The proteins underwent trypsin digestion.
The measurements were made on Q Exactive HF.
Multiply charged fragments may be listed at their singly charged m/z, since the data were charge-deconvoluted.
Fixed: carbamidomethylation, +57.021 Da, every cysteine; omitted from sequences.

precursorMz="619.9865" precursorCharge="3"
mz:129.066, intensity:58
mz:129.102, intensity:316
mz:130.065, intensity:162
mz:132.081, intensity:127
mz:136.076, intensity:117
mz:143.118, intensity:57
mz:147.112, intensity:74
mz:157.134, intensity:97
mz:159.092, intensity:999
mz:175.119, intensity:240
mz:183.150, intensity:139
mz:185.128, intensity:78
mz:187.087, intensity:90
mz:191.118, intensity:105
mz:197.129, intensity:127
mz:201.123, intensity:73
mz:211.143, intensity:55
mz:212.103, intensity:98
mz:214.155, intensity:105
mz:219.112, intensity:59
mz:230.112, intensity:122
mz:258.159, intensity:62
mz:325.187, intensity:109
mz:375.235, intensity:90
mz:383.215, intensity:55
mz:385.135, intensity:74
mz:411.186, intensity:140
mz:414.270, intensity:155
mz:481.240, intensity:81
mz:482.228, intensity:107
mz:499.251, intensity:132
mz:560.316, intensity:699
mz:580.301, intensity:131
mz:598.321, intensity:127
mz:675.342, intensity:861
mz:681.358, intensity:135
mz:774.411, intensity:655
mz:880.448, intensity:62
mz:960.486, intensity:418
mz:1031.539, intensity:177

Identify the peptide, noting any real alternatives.
#1 QIADAVTQAWVDGQSLR, secure

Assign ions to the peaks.
* 157.134 = internal IA-CO
* 159.092 = immonium W
* 175.119 = y1
* 185.128 = internal IA
* 201.123 = internal VT
* 212.103 = internal TQ-H2O
* 214.155 = a2
* 230.112 = internal TQ
* 375.235 = y3
* 411.186 = b4-NH3
* 481.240 = b5-H2O
* 482.228 = b5-NH3
* 499.251 = b5
* 560.316 = y5
* 580.301 = y10 2+
* 598.321 = b6
* 675.342 = y6
* 681.358 = b7-H2O
* 774.411 = y7
* 880.448 = b9-H2O
* 960.486 = y8
* 1031.539 = y9

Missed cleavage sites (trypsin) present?
Count: 0.

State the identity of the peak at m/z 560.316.
m/z 560.316 = y5; the last 5 residues (GQSLR), charge 1+.

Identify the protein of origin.
2-methylcitrate dehydratase (BJF96_g2547, A0A444RX95), residues 263 to 279.